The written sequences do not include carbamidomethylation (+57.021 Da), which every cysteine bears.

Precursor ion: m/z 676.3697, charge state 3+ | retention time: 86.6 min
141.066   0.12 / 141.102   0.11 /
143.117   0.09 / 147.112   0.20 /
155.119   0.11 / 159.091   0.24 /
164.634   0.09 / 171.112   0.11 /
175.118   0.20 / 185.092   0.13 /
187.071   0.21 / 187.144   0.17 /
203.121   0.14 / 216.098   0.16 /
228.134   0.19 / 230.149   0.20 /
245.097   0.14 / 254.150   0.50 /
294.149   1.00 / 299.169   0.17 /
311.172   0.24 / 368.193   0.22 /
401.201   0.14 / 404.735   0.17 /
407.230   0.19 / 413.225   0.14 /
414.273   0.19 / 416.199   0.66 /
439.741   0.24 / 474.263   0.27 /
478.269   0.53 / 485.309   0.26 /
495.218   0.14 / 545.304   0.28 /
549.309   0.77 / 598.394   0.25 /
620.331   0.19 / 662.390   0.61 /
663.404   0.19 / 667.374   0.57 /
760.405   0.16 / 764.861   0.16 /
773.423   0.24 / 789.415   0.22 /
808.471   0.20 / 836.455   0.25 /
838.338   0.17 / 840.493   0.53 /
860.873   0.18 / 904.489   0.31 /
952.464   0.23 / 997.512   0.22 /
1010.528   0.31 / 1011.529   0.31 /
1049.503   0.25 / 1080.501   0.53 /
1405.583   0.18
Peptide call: ADLKPAAQTNINQLAAIM(ox)K - 99%
Molecular formula: C87H151N25O28S; Monoisotopic mass: 2026.0881 Da; Mass error: -0.4 ppm; Backbone bonds with an ion: 10 of 18; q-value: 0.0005; Neutral mass: 2026.087 Da
Identified fragments: y1 = 147.112; y2 = 294.149; y3 = 407.230; y4 = 478.269; y5 = 549.309; y6 = 662.390; y8 = 904.489; b2 = 187.071; b7 = 667.374; b10 = 1010.528; y2-CH4SO = 230.149; y4-CH4SO = 414.273; y5-CH4SO = 485.309; y6-CH4SO = 598.394; y7-NH3 = 773.423; y8-CH4SO = 840.493; b5-H2O^2 = 254.150; b9-H2O^2 = 439.741; int. PAAQ = 368.193; b10 M+1 = 1011.529

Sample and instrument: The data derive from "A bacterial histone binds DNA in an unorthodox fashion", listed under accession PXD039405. Experimental condition: organism: Bdellovibrio bacteriovorus; material: cells; extract: whole cell extract; method: Q Exactive, HCD, 120 min gradient. Peptides were generated by digestion with trypsin. Ions fragmented via HCD.